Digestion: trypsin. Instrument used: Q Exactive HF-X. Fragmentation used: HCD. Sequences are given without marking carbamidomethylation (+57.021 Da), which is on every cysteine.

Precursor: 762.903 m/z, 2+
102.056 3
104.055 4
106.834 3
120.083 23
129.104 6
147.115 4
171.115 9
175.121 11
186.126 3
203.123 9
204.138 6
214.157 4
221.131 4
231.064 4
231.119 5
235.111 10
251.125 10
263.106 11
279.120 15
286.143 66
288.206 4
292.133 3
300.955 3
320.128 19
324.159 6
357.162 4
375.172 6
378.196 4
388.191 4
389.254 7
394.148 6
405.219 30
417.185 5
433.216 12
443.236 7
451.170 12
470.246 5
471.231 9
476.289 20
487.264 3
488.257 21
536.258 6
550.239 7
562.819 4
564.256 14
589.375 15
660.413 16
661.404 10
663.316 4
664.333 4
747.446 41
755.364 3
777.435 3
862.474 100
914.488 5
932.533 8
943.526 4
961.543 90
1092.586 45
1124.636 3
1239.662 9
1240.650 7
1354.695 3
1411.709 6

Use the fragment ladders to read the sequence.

The precursor, m/z 762.903 with charge state 2+, has neutral mass 1523.791 Da.

y series, C-terminal end first, starting from the mass of water plus a proton (19.018):
y1 175.121: +156.103 = R
y2 288.206: +113.085 = L/I
y3 389.254: +101.048 = T
y4 476.289: +87.035 = S
y5 589.375: +113.086 = L/I
y6 660.413: +71.038 = A
y7 747.446: +87.033 = S
y8 862.474: +115.028 = D
y9 961.543: +99.069 = V
y10 1092.586: +131.043 = M
y11 1239.662: +147.076 = F
y12 1354.695: +115.033 = D
y13 1411.709: +57.014 = G
Last y ion to MH+: 113.09 = L/I

b series (read from the N-terminus; start 1.007, a proton):
b2 171.115: +170.108 = maybe A + V, or G + L/I; order not shown
b3 286.143: +115.028 = D
b4 433.216: +147.073 = F
b5 564.256: +131.040 = M

Peptide matched to the spectrum: LGDFMVDSALSTLR, computed mass 1523.765 Da. Note that the steps do not separate L from I.

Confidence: 0.99
Explained peaks:
104.055 → imm. M
120.083 → imm. F
171.115 → b2
175.121 → y1
203.123 → int(MV-CO)
231.119 → int(MV)
235.111 → int(DF-CO)
251.125 → int(FM-CO)
263.106 → int(DF)
279.120 → int(FM)
286.143 → b3
288.206 → y2
320.128 → int(GDF)
389.254 → y3
394.148 → int(DFM)
405.219 → a4
433.216 → b4
451.170 → int(GDFM)
476.289 → y4
536.258 → a5
564.256 → b5
589.375 → y5
660.413 → y6
747.446 → y7
862.474 → y8
943.526 → y9-H2O
961.543 → y9
1092.586 → y10
1239.662 → y11
1354.695 → y12
1411.709 → y13